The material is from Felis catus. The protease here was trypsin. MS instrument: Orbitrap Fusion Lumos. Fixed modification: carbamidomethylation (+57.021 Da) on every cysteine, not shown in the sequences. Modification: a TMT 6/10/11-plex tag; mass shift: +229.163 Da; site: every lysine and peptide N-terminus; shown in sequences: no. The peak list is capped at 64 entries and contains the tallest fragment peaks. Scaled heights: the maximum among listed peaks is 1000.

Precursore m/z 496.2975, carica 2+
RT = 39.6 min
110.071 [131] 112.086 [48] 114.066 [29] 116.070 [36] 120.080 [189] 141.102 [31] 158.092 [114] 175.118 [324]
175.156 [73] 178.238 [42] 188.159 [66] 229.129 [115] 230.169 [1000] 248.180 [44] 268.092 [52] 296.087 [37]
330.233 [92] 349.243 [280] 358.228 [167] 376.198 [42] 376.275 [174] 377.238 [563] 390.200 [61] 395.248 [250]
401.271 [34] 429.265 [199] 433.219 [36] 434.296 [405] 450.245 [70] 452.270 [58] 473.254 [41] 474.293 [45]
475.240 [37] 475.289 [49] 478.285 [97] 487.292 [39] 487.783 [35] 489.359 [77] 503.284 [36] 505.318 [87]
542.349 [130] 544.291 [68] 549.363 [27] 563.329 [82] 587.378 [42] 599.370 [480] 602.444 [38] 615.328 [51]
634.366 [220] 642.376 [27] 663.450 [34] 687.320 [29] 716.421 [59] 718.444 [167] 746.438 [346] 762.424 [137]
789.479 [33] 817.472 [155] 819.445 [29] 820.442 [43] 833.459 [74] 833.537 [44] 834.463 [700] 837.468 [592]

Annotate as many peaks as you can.
175.118 is y1, 450.245 is y4, 563.329 is y5, 634.366 is y6, 358.228 is b1, 429.265 is b2, 542.349 is b3, 599.370 is b4, 746.438 is b5, 817.472 is b6, 158.092 is y1-NH3, 229.129 is y2-NH3, 376.198 is y3-NH3, 433.219 is y4-NH3, 330.233 is a1, 401.271 is a2, 718.444 is a5, 789.479 is a6, 487.292 is prec-H2O++, 487.783 is prec-NH3++, 112.086 is Imm-R-NH3, 120.080 is Imm-F, 230.169 is cleaved tag

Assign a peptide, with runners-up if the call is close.
QALGFAR
Confidence in the match: 0.99

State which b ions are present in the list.
b1, b2, b3, b4, b5 and b6.

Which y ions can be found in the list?
y1, y4, y5 and y6.